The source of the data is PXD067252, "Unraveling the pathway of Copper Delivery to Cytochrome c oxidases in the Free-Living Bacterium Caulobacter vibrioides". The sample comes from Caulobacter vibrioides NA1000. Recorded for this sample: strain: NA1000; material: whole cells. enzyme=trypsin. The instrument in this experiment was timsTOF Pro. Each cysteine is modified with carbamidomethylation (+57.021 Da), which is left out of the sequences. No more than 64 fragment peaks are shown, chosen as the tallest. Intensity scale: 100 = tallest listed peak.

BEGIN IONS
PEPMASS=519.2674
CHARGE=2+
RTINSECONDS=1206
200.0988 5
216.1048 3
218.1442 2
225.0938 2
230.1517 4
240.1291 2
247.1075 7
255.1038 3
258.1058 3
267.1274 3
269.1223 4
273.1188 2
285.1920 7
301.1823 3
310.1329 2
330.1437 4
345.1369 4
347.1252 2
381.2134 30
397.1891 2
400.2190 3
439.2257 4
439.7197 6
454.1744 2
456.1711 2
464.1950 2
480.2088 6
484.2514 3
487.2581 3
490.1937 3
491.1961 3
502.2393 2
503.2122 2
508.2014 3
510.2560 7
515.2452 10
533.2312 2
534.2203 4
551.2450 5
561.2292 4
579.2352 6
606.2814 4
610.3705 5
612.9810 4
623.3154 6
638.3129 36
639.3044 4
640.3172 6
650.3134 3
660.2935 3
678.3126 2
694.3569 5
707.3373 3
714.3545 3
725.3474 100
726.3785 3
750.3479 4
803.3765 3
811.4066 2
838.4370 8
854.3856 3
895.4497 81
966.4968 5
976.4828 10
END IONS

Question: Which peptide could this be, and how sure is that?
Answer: AAGLSGAEYAK
Probability: 99%

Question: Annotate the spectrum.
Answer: 381.2134 y(3), 510.2560 y(4), 638.3129 y(6), 725.3474 y(7), 838.4370 y(8), 895.4497 y(9), 966.4968 y(10), 400.2190 b(5), 707.3373 y(7)-H2O, 439.7197 y(9)-NH3²⁺, 439.2257 b(6)-H2O, 639.3044 b(8)-H2O

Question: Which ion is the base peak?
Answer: The peak at m/z 725.3474 is y(7): the last 7 residues (SGAEYAK), charge 1+.